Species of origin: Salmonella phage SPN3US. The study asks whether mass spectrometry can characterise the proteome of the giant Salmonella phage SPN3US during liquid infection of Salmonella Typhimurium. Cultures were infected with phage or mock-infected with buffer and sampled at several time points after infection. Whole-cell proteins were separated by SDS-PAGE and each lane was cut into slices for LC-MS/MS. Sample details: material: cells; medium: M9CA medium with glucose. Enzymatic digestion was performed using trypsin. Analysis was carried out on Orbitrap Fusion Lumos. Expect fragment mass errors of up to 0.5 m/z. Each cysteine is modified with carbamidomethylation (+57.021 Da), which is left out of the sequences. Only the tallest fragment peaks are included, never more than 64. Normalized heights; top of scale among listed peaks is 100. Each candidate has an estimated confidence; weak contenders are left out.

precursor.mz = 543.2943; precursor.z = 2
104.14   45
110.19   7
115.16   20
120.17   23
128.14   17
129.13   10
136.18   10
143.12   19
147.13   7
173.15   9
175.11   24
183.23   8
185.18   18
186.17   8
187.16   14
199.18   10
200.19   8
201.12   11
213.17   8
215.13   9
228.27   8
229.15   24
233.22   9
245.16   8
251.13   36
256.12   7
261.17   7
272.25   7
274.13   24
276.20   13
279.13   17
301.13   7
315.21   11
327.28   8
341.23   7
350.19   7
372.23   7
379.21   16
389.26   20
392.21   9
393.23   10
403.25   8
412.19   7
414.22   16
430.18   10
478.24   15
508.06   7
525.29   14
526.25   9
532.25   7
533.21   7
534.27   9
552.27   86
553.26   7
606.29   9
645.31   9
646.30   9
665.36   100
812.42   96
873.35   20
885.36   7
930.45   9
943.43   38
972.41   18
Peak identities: immonium M at 104.14 | a2 at 115.16 | immonium F at 120.17 | immonium Y at 136.18 | b2 at 143.12 | y1 at 175.11 | b3-H2O at 256.12 | b3 at 274.13 | y2 at 276.20 | y3-NH3 at 372.23 | y3 at 389.26 | a4 at 393.23 | b4-H2O at 403.25 | y8 2+ at 508.06 | y4 at 552.27 | y4 M+1 at 553.26 | y5 at 665.36 | y6 at 812.42 | y7 at 943.43
ID: AAMFLYLTR
How sure: 0.99
Intensity explained: 53% | Bonds covered: 8 of 8 | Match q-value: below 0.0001 | Species: Salmonella phage | Measured neutral mass: 1084.574 Da